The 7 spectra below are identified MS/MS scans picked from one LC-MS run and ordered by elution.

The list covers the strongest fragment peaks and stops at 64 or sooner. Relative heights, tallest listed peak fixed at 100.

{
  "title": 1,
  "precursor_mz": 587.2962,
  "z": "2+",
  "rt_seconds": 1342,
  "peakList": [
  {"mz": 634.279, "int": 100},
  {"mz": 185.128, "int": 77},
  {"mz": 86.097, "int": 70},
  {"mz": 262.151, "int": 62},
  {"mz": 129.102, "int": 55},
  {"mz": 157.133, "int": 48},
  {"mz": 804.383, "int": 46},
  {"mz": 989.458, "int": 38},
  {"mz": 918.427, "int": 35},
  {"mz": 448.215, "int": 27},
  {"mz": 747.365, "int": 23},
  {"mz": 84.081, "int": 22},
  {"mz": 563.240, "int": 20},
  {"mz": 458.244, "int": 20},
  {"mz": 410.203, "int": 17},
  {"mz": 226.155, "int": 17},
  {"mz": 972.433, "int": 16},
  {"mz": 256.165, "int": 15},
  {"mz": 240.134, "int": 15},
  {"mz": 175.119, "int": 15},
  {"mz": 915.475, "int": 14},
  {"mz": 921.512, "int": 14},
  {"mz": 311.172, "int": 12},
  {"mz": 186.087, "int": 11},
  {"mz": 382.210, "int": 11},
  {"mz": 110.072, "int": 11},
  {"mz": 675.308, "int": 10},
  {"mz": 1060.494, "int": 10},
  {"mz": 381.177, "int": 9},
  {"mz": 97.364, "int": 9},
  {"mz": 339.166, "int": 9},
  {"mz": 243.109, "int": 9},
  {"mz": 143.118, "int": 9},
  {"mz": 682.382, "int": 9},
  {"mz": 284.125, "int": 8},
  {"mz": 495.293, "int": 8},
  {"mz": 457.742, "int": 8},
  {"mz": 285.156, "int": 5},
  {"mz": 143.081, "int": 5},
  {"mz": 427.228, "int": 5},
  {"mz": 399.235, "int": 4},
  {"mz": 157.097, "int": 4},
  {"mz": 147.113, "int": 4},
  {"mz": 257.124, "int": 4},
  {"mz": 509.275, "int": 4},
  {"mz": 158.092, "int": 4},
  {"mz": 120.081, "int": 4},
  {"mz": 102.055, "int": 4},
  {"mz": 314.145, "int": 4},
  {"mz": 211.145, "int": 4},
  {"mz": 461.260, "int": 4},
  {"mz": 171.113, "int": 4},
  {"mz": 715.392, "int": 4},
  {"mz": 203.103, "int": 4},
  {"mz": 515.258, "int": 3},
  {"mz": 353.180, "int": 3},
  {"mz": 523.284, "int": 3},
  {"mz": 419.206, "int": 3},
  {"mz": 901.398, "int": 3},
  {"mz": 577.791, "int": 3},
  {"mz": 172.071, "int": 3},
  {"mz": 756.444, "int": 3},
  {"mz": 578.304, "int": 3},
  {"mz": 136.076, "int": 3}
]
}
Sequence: LAANGIADADSR (0.99)
Fragment matches: 175.12 = y1; 262.15 = y2; 448.22 = y4; 563.24 = y5; 634.28 = y6; 747.37 = y7; 804.38 = y8; 918.43 = y9; 989.46 = y10; 1060.49 = y11; 185.13 = b2; 256.17 = b3; 427.23 = b5; 158.09 = y1-NH3; 901.40 = y9-NH3; 972.43 = y10-NH3; 353.18 = b4-NH3; 410.20 = b5-NH3; 523.28 = b6-NH3; 157.13 = a2; 399.24 = a5; 143.08 = int AA; 143.12 = int GI-CO; 171.11 = int GI; 172.07 = int NG; 186.09 = int AN; 243.11 = int ANG; 257.12 = int AAN; 285.16 = int NGI; 314.15 = int AANG; 86.10 = imm L/I

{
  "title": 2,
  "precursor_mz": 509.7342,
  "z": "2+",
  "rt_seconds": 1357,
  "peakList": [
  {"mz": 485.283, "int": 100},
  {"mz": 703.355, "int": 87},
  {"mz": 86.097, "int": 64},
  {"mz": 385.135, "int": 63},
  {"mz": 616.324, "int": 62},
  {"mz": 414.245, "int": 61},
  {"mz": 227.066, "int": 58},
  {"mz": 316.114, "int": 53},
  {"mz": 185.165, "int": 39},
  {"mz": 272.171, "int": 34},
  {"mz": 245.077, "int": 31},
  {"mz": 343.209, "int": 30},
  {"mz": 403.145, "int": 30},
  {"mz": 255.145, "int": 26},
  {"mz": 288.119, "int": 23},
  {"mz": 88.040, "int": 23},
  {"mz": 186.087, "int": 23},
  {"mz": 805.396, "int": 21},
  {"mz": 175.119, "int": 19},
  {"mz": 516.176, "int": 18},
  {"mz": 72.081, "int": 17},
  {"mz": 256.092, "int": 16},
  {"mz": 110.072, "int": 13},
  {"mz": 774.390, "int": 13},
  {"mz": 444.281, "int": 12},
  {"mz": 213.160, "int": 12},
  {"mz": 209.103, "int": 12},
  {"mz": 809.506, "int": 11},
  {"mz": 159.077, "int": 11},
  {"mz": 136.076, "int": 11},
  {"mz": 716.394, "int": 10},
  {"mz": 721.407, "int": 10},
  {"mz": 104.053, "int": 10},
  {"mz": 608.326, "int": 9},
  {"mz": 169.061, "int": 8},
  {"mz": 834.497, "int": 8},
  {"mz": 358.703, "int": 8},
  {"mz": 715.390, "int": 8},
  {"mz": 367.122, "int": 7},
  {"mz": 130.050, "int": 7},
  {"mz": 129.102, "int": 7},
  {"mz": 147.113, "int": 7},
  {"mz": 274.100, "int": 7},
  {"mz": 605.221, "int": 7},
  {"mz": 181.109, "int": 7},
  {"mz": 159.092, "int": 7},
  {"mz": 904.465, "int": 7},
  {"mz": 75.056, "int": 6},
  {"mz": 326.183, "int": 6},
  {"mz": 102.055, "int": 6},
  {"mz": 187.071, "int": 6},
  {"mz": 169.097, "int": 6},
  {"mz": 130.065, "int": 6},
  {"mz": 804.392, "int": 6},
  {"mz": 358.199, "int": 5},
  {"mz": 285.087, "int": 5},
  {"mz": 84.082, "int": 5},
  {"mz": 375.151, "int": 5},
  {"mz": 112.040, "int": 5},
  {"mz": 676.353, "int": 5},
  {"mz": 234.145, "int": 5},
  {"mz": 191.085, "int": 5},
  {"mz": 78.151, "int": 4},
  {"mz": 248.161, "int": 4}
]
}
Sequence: (+42.01)-SDASMAAAPR (0.99)
Fragment matches: 175.12 = y1; 272.17 = y2; 343.21 = y3; 414.25 = y4; 485.28 = y5; 616.32 = y6; 703.36 = y7; 774.39 = y8; 130.05 = b1; 245.08 = b2; 316.11 = b3; 403.15 = b4; 605.22 = b6; 255.15 = y2-NH3; 326.18 = y3-NH3; 227.07 = b2-H2O; 385.14 = b4-H2O; 516.18 = b5-H2O; 102.06 = a1; 288.12 = a3; 375.15 = a4; 159.08 = int AS; 169.10 = int AP; 187.07 = int DA; 88.04 = imm D; 104.05 = imm M

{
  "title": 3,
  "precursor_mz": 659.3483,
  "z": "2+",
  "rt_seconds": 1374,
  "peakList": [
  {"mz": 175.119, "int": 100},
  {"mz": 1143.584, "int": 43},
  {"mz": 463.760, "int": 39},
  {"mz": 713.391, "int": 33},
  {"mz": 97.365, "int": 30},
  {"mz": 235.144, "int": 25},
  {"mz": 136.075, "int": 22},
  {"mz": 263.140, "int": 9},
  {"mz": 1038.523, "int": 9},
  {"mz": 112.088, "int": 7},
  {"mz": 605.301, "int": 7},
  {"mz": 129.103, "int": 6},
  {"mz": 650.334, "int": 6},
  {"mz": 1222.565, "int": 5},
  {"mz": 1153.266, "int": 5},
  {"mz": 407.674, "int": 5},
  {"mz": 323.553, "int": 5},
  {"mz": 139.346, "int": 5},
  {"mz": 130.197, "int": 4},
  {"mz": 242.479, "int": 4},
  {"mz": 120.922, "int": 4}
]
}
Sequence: VYEGRPNIVDR (0.90)
Fragment matches: 175.12 = y1; 713.39 = y6; 463.76 = y8^2; 263.14 = b2; 605.30 = b5; 1143.58 = b10; 1038.52 = y9-NH3; 235.14 = a2; 650.33 = precursor-H2O^2; 112.09 = imm R-NH3; 136.08 = imm Y

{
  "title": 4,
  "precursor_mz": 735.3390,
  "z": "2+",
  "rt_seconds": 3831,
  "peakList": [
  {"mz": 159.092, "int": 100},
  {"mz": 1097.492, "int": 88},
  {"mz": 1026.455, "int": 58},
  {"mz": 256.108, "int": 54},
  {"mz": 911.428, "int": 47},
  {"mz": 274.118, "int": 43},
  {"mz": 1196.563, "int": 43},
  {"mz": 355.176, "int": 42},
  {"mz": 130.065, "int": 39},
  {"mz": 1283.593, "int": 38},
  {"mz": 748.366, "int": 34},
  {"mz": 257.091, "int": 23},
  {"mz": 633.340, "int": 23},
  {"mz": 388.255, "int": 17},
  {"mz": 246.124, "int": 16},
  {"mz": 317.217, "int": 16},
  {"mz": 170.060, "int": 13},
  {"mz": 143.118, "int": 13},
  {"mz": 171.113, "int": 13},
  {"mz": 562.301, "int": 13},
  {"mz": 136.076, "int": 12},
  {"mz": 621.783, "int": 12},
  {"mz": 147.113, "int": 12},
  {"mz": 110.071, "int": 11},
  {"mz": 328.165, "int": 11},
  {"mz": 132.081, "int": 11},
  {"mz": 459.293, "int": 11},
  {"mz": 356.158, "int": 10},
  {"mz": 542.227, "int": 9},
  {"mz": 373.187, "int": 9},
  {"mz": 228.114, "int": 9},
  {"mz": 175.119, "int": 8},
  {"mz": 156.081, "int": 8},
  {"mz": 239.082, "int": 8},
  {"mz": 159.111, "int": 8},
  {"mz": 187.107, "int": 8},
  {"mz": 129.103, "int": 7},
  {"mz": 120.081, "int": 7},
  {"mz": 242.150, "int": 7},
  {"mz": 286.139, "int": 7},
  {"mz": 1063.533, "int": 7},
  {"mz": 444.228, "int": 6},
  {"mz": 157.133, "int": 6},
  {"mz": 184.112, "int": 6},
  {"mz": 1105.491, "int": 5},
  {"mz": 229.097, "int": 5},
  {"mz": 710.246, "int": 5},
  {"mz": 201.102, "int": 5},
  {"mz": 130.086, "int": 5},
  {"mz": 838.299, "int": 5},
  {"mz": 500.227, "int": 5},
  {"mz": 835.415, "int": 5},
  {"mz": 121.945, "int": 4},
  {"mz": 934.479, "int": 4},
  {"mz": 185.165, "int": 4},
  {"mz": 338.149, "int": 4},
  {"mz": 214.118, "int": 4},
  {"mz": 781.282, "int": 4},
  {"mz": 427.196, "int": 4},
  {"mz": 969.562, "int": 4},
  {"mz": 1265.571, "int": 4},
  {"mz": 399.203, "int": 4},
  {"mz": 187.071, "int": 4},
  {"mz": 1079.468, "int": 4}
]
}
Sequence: WSVADYDACAAGIK (0.90)
Fragment matches: 147.11 = y1; 317.22 = y3; 388.26 = y4; 459.29 = y5; 562.30 = y6; 633.34 = y7; 748.37 = y8; 911.43 = y9; 1026.46 = y10; 1097.49 = y11; 1196.56 = y12; 1283.59 = y13; 274.12 = b2; 373.19 = b3; 444.23 = b4; 129.10 = y1-H2O; 130.09 = y1-NH3; 1265.57 = y13-H2O; 256.11 = b2-H2O; 355.18 = b3-H2O; 246.12 = a2; 143.12 = int VA-CO; 159.11 = int SV-CO; 171.11 = int VA; 187.07 = int AD; 187.11 = int SV; 242.15 = int AGI; 286.14 = int VAD; 136.08 = imm Y; 159.09 = imm W

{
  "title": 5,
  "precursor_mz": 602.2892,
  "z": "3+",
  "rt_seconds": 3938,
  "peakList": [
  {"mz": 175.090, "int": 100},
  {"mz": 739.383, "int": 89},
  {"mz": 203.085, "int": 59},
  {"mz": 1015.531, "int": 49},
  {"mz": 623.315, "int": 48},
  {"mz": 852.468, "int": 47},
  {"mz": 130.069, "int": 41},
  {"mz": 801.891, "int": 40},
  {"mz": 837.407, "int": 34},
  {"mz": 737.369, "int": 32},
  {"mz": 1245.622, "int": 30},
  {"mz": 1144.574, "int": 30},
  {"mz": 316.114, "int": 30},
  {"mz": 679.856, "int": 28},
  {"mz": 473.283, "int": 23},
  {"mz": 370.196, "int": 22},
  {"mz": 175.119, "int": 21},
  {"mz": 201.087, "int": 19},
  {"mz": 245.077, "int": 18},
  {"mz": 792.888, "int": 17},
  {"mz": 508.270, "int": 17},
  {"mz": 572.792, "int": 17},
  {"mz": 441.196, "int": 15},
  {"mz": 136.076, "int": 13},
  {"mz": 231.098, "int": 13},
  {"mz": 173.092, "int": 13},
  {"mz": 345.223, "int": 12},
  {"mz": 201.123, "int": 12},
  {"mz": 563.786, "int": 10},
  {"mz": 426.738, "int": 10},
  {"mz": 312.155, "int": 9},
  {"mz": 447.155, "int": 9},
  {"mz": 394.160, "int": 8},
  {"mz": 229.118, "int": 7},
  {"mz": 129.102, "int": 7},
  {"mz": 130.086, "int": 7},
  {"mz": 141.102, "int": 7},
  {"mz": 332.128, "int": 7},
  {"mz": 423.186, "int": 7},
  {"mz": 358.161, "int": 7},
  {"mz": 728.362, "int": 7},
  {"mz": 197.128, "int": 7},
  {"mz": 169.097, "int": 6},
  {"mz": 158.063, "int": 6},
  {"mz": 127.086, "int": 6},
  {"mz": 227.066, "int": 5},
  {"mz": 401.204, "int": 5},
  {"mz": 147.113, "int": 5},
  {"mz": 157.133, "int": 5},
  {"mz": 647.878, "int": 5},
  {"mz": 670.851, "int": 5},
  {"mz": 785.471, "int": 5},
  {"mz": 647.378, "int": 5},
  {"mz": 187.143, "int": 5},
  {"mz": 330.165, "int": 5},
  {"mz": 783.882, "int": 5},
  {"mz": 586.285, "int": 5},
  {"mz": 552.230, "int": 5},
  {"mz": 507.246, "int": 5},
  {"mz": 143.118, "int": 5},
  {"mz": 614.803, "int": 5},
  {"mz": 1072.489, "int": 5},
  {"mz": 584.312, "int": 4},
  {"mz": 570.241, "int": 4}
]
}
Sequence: MAEDLTEYLHEQGIR (0.99)
Fragment matches: 175.12 = y1; 345.22 = y3; 473.28 = y4; 739.38 = y6; 370.20 = y6^2; 852.47 = y7; 426.74 = y7^2; 1015.53 = y8; 508.27 = y8^2; 1144.57 = y9; 572.79 = y9^2; 1245.62 = y10; 623.32 = y10^2; 679.86 = y11^2; 737.37 = y12^2; 801.89 = y13^2; 837.41 = y14^2; 203.09 = b2; 332.13 = b3; 447.16 = b4; 584.31 = y5-H2O; 563.79 = y9-H2O^2; 614.80 = y10-NH3^2; 670.85 = y11-H2O^2; 728.36 = y12-H2O^2; 792.89 = y13-H2O^2; 175.09 = a2; 173.09 = int AE-CO; 201.09 = int AE; 201.12 = int DL-CO; 227.07 = int ED-H2O; 229.12 = int DL; 231.10 = int TE; 245.08 = int ED; 312.16 = int DLT-H2O; 316.11 = int AED; 330.17 = int DLT; 358.16 = int EDL; 394.16 = int TEY; 507.25 = int LTEY; 136.08 = imm Y

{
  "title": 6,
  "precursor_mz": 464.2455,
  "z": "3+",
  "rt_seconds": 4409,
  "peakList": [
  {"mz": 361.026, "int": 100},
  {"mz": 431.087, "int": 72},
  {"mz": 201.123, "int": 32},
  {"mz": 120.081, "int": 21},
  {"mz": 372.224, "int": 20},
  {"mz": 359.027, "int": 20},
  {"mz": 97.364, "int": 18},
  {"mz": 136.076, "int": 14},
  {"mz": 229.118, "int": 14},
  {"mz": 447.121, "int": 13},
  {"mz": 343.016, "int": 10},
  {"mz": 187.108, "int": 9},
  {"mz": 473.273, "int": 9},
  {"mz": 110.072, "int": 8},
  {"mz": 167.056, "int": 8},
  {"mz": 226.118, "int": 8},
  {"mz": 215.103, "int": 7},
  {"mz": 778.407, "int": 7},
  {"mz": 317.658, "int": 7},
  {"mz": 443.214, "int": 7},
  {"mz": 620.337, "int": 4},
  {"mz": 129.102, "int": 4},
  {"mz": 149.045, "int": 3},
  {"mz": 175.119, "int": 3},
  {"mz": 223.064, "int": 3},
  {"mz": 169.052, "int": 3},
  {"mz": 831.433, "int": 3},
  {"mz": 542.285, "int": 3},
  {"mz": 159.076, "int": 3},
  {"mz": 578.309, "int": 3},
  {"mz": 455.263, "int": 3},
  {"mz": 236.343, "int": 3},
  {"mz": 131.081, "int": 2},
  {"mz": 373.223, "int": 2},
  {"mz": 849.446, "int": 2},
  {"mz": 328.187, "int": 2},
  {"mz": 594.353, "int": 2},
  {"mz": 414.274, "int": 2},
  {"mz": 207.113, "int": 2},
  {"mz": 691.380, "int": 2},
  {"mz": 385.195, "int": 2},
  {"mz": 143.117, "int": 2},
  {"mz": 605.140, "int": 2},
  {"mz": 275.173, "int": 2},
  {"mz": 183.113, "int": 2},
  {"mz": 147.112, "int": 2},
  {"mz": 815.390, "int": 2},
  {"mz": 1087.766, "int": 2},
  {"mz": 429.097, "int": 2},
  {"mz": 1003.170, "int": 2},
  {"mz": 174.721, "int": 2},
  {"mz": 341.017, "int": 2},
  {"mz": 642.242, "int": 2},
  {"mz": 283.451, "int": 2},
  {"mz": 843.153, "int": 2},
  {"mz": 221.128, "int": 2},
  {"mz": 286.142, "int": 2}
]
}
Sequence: DLVDVASAFTPQK (0.99)
Fragment matches: 147.11 = y1; 275.17 = y2; 372.22 = y3; 473.27 = y4; 620.34 = y5; 691.38 = y6; 778.41 = y7; 849.45 = y8; 229.12 = b2; 328.19 = b3; 443.21 = b4; 542.29 = b5; 129.10 = y1-H2O; 455.26 = y4-H2O; 831.43 = y8-H2O; 201.12 = a2; 286.14 = int DVA; 120.08 = imm F

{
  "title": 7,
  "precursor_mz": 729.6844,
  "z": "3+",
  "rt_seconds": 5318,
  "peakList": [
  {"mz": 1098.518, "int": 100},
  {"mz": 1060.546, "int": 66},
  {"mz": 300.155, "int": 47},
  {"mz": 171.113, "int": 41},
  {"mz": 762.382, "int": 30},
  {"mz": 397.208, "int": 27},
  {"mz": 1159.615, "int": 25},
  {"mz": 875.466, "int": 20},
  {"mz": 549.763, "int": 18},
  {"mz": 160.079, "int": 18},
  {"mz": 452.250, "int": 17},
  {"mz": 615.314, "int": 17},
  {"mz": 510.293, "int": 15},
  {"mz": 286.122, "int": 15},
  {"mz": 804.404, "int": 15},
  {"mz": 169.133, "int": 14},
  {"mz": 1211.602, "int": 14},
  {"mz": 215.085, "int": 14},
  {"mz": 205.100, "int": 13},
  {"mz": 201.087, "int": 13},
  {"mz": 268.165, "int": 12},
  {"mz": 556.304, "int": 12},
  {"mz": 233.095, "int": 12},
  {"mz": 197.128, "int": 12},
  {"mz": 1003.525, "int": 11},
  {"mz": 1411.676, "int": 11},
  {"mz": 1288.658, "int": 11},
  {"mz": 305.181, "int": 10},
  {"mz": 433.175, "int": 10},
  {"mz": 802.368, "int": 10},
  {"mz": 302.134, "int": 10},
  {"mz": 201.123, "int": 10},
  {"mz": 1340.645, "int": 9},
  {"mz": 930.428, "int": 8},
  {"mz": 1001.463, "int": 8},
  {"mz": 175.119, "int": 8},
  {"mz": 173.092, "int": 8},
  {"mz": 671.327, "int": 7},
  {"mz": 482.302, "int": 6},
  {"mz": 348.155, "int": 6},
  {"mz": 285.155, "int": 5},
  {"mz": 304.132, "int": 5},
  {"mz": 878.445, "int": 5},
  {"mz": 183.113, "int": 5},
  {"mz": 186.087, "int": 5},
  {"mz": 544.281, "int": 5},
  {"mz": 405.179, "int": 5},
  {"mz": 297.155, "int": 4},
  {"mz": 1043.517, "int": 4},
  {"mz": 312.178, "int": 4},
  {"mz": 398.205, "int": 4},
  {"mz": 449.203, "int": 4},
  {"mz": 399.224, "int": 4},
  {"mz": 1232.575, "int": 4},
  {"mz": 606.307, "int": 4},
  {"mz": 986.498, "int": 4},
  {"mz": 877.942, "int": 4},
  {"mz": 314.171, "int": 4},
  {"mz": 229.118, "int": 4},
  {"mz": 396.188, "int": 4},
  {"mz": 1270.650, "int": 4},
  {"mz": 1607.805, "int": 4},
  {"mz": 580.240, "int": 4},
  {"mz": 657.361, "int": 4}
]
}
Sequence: MTAEFPVAELPAQMDMLHR (0.99)
Fragment matches: 175.12 = y1; 312.18 = y2; 556.30 = y4; 671.33 = y5; 802.37 = y6; 930.43 = y7; 1001.46 = y8; 1098.52 = y9; 549.76 = y9^2; 1211.60 = y10; 606.31 = y10^2; 1340.65 = y11; 1411.68 = y12; 1607.81 = y14; 804.40 = y14^2; 877.94 = y15^2; 233.10 = b2; 304.13 = b3; 433.18 = b4; 580.24 = b5; 215.09 = b2-H2O; 286.12 = b3-H2O; 205.10 = a2; 405.18 = a4; 268.17 = int PVA; 297.16 = int PAQ; 302.13 = int TAE; 314.17 = int AEL; 348.16 = int AEF; 397.21 = int PVAE; 449.20 = int TAEF; 510.29 = int PVAEL; 878.45 = y15^2 iso1
Looks chimeric with: GIEVGQIFYFGTK [z=2] - 171.11 = b2; 300.16 = b3; 305.18 = y3; 399.22 = b4; 452.25 = y4; 615.31 = y5; 762.38 = y6; 875.47 = y7; 1003.53 = y8; 1060.55 = y9; 1159.62 = y10; 1288.66 = y11

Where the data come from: The origin of the sample is Paracoccus denitrificans SD1. Experimental condition: material: cells. Proteins were digested with trypsin. MS/MS on Orbitrap Exploris 480, fragmentation by HCD.